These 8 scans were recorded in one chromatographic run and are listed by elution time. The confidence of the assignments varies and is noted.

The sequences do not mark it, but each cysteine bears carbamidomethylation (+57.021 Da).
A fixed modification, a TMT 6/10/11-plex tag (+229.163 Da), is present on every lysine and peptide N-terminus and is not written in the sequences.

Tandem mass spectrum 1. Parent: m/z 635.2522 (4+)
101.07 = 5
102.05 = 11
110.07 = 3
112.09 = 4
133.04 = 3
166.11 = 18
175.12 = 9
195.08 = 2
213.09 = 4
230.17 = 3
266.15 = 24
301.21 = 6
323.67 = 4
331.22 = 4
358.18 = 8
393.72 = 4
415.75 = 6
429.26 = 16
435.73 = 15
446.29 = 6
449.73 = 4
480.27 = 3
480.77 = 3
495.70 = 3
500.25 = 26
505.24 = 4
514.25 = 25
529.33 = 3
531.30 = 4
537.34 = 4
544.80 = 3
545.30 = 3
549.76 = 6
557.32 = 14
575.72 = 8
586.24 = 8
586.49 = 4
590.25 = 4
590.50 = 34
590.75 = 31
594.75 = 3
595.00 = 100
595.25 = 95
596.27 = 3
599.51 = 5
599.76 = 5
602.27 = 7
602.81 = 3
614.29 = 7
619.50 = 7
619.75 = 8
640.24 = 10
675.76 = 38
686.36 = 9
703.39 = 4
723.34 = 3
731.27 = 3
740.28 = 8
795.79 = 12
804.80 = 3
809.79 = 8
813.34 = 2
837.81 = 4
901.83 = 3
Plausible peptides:
  AQQEMEEAECCES(+79.97)DAERR at M+1 - high, 99%
Species: Danio rerio
Fragment assignments: 101.07 imm. Q; 102.05 imm. E; 112.09 imm. R-NH3; 133.04 imm. C(cam); 166.11 y_2++; 175.12 y_1+; 230.17 tag ion; 266.15 y_4++; 301.21 b_1+; 323.67 y_5++; 331.22 y_2+; 358.18 y_6-H3PO4++; 429.26 b_2+; 529.33 a_3+; 531.30 y_4+; 557.32 b_3+; 686.36 b_4+

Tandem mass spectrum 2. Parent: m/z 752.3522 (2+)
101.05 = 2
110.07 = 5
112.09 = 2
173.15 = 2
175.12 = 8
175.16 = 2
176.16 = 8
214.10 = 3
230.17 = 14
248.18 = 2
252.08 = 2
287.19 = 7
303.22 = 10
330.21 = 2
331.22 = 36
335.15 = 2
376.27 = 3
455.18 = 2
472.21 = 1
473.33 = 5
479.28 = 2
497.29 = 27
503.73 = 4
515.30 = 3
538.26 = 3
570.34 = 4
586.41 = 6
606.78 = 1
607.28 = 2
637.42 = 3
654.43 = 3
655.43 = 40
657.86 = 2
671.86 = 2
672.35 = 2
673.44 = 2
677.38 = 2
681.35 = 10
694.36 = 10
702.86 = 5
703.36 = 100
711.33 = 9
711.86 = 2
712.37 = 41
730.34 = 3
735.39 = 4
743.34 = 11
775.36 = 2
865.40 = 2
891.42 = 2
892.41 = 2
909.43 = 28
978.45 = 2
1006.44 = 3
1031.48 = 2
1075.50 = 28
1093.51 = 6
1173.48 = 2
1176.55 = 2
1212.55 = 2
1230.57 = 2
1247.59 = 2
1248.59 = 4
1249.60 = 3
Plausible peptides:
  TPS(+79.97)PTPAAHCR - high, 99%
Species: Danio rerio
Fragment assignments: 110.07 imm. H; 112.09 imm. R-NH3; 175.12 y_1+; 230.17 tag ion; 303.22 a_1+; 331.22 b_1+; 335.15 y_2+; 455.18 y_3-NH3+; 472.21 y_3+; 497.29 b_3-H3PO4+; 538.26 y_10-H3PO4++; 703.36 p-H3PO4++; 711.33 y_6+; 743.34 p-H2O++; 775.36 b_5-H2O+; 891.42 y_8-H2O+; 892.41 y_8-NH3+; 909.43 y_8+; 978.45 y_9-H3PO4+; 1075.50 y_10-H3PO4+; 1173.48 y_10+

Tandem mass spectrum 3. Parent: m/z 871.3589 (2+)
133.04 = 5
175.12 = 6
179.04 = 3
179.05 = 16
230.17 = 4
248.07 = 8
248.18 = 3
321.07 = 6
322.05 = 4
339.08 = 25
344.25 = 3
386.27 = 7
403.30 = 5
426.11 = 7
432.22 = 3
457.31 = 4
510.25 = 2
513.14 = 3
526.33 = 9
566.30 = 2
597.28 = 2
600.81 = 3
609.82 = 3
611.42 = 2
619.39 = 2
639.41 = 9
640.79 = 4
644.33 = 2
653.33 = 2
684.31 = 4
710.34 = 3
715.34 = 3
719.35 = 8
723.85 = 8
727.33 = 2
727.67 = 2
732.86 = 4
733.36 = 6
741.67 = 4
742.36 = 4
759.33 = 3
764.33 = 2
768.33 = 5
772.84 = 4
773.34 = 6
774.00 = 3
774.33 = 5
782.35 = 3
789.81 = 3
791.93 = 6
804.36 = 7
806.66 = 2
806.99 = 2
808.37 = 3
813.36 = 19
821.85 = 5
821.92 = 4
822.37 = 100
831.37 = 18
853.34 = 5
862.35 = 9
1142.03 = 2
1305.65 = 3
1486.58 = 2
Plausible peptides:
  RASIGSSSSS(+79.97)SSCC - very low, 20%
  RASIGSSSS(+79.97)SSSCC - very low, 20%
  RASIGSSS(+79.97)SSSSCC - very low, 15%
  RAS(+79.97)IGSSSSSSSCC - very low, 15%
  something else - very low, 30%
Fragment assignments for the first candidate: 179.05 y_1+; 321.07 y_2-H2O+; 339.08 y_2+; 386.27 b_1+; 426.11 y_3+; 457.31 b_2+; 513.14 y_4+; 526.33 b_3-H2O+; 566.30 b_10-H3PO4++; 609.82 b_11-H3PO4++; 639.41 b_4-H2O+; 653.33 b_12-H3PO4++; 822.37 p-H3PO4++; 862.35 p-H2O++; 1305.65 b_12-H3PO4+

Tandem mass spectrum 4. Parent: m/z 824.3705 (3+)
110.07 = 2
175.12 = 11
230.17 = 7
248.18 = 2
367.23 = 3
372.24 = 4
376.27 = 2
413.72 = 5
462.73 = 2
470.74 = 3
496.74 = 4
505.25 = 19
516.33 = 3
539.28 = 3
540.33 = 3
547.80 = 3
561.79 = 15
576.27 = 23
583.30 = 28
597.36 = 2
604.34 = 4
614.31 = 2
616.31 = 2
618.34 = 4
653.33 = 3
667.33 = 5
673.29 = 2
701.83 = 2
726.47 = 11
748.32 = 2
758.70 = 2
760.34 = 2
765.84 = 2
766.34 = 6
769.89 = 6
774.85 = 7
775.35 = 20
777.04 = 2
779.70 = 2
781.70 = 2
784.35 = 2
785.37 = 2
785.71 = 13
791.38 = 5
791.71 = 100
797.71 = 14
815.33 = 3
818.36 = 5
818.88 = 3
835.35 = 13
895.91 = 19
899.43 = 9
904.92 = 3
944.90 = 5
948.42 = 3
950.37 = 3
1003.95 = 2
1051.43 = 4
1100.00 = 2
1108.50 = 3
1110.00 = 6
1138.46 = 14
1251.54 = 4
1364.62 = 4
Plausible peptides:
  HTDSRNS(+79.97)LISTDSGN(+0.98)GQSER - fairly high, 90%
Species: Danio rerio
Fragment assignments: 110.07 imm. H; 175.12 y_1+; 230.17 tag ion; 367.23 b_1+; 413.72 b_5++; 470.74 b_6++; 505.25 b_7-H3PO4++; 561.79 b_8-H3PO4++; 576.27 y_5+; 583.30 b_3+; 618.34 b_9-H3PO4++; 667.33 b_9++; 673.29 y_6-H2O+; 701.83 b_10-H2O++; 748.32 y_7+; 769.89 b_12-H3PO4++; 791.71 p-H3PO4+++; 818.36 p-H2O+++; 818.88 b_12++; 835.35 y_8+; 895.91 y_17-H3PO4++; 899.43 b_15-H3PO4++; 944.90 y_17++; 948.42 b_15++; 950.37 y_9+; 1003.95 y_19-H3PO4++; 1051.43 y_10+; 1100.00 b_19-H3PO4++; 1138.46 y_11+; 1251.54 y_12+; 1364.62 y_13+

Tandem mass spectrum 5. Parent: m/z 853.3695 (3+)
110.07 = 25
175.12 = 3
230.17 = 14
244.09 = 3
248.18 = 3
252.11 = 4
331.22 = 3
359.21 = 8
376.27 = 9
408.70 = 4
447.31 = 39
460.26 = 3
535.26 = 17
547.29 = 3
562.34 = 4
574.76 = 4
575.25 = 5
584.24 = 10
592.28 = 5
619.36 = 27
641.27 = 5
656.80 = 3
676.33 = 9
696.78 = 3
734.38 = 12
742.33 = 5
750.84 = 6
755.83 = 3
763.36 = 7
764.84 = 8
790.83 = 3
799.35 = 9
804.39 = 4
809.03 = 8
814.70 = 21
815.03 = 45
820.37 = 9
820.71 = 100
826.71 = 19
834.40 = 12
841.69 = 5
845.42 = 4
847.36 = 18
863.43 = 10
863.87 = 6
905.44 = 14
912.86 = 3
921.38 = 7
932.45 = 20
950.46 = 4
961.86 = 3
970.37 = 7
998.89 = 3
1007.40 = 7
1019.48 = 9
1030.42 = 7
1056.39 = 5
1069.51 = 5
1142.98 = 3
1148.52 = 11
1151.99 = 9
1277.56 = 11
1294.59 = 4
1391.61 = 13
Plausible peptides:
  ETSESAANEENHS(+79.97)EN(+0.98)GDAK - fairly high, 90%
Species: Danio rerio
Fragment assignments: 110.07 imm. H; 230.17 tag ion; 244.09 NE internal; 252.11 NH internal; 331.22 a_1+; 359.21 b_1+; 376.27 y_1+; 447.31 y_2+; 460.26 b_2+; 535.26 y_8-H3PO4++; 547.29 b_3+; 562.34 y_3+; 584.24 y_8++; 592.28 y_9-H3PO4++; 619.36 y_4+; 641.27 y_9++; 656.80 y_10-H3PO4++; 676.33 b_4+; 696.78 y_10-H2O++; 734.38 y_5+; 755.83 b_12-H2O++; 763.36 b_5+; 764.84 b_12++; 799.35 b_13-H3PO4++; 820.71 p-H3PO4+++; 834.40 b_6+; 845.42 y_6-H2O+; 847.36 p-H2O+++; 863.43 y_6+; 863.87 b_14-H3PO4++; 905.44 b_7+; 912.86 b_14++; 921.38 b_15-H3PO4++; 932.45 y_7-H3PO4+; 961.86 b_15-NH3++; 970.37 b_15++; 1007.40 b_17-H3PO4++; 1019.48 b_8+; 1030.42 y_7+; 1056.39 b_17++; 1069.51 y_8-H3PO4+; 1148.52 b_9+; 1277.56 b_10+; 1391.61 b_11+

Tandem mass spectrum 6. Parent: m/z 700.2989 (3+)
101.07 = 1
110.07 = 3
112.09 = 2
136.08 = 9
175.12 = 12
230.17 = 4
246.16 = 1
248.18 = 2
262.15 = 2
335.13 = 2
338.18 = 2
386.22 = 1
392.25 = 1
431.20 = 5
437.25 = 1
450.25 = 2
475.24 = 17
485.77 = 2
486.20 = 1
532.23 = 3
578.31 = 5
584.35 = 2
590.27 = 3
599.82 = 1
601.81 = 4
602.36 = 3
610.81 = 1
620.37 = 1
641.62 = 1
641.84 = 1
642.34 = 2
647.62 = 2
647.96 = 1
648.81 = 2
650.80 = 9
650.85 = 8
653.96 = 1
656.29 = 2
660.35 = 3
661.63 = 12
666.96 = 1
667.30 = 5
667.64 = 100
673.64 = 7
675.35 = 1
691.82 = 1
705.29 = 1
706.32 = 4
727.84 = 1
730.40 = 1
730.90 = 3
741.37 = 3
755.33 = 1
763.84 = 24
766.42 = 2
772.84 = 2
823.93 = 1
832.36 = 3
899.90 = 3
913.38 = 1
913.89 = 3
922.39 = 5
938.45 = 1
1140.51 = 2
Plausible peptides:
  GYQYQS(+79.97)SDRDDHYR - fairly high, 95%
  GYQYQSS(+79.97)DRDDHYR - very low, 5%
Species: Danio rerio
Fragment assignments for the first candidate: 101.07 imm. Q; 110.07 imm. H; 112.09 imm. R-NH3; 136.08 imm. Y; 175.12 y_1+; 230.17 tag ion; 338.18 y_2+; 431.20 y_6++; 450.25 b_2+; 475.24 y_3+; 532.23 y_8++; 578.31 b_3+; 590.27 y_4+; 648.81 b_9-H3PO4++; 667.64 p-H3PO4+++; 705.29 y_5+; 706.32 b_10-H3PO4++; 741.37 b_4+; 763.84 b_11-H3PO4++; 832.36 b_12-H3PO4++; 913.89 b_13-H3PO4++; 938.45 b_6-H3PO4+; 1140.51 b_8-H3PO4+

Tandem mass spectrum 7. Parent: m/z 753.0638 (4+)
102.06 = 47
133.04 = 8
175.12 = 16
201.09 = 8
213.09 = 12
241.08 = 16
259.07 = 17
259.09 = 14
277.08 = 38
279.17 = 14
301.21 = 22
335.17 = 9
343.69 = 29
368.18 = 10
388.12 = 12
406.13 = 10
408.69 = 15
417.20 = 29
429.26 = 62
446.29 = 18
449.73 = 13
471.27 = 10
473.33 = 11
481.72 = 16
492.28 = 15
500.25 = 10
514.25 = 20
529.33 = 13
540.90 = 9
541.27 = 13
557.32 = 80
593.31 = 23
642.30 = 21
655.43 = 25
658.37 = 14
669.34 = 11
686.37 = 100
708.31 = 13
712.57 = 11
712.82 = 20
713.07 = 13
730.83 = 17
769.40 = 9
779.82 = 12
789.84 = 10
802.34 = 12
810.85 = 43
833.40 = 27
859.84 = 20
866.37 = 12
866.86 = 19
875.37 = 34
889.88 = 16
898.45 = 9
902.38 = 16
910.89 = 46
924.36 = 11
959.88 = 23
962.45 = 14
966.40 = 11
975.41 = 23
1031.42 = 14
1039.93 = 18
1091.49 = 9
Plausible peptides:
  AQQEMEEAECCESDAERRS(+79.97)LNR at M+2 - fairly high, 90%
Species: Danio rerio
Fragment assignments: 102.06 imm. E; 133.04 imm. C(cam); 175.12 y_1+; 301.21 b_1+; 429.26 b_2+; 471.27 y_4-H3PO4+; 492.28 y_8-H3PO4++; 529.33 a_3+; 541.27 y_8++; 557.32 b_3+; 593.31 y_10-H3PO4++; 642.30 y_10++; 658.37 a_4+; 669.34 b_4-NH3+; 686.37 b_4+; 708.31 y_5-NH3+

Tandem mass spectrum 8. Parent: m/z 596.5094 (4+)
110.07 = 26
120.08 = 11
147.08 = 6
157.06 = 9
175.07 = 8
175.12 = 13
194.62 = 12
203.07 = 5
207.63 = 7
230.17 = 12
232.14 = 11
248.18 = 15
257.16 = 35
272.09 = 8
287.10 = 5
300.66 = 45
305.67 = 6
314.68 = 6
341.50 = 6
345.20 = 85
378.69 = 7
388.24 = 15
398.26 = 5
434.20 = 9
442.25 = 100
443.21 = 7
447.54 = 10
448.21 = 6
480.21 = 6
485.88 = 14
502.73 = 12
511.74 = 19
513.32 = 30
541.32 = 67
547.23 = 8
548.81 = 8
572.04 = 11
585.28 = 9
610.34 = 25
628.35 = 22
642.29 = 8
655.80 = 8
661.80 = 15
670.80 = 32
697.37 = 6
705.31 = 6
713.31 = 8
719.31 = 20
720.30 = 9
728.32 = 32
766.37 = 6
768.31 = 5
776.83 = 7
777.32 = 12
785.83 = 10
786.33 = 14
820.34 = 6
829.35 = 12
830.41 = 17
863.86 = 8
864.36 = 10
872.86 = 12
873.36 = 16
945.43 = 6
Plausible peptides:
  DPVSSDN(+0.98)GNFHES(+79.97)SPDRGR - fairly high, 90%
Species: Danio rerio
Fragment assignments: 110.07 imm. H; 120.08 imm. F; 147.08 SS-CO internal; 157.06 SS-H2O internal; 175.07 SS internal; 175.12 y_1+; 194.62 y_3++; 203.07 SD internal; 230.17 tag ion; 232.14 y_2+; 287.10 N(+0.98)GN internal; 300.66 y_5++; 345.20 b_1+; 378.69 y_7-H3PO4++; 388.24 y_3+; 442.25 b_2+; 443.21 y_8-H3PO4++; 511.74 y_9-H3PO4++; 513.32 a_3+; 541.32 b_3+; 585.28 y_10-H3PO4++; 610.34 b_4-H2O+; 628.35 b_4+; 642.29 y_11-H3PO4++; 670.80 y_12-H3PO4++; 697.37 b_5-H2O+; 728.32 y_13-H3PO4++; 785.83 y_14-H3PO4++; 786.33 y_14-H3PO4++ 13C; 829.35 y_15-H3PO4++; 830.41 b_6+; 872.86 y_16-H3PO4++; 873.36 y_16-H3PO4++ 13C; 945.43 b_7+

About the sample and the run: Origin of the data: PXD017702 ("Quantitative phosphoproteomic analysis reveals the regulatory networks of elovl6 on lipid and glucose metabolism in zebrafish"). The sample derives from Danio rerio. Experimental condition: material: liver; extract: IMAC phosphopeptide enrichment; tmt mix: wild type and elovl6 knockout livers. The proteins underwent trypsin digestion. MS/MS on Q Exactive Plus, fragmentation by HCD.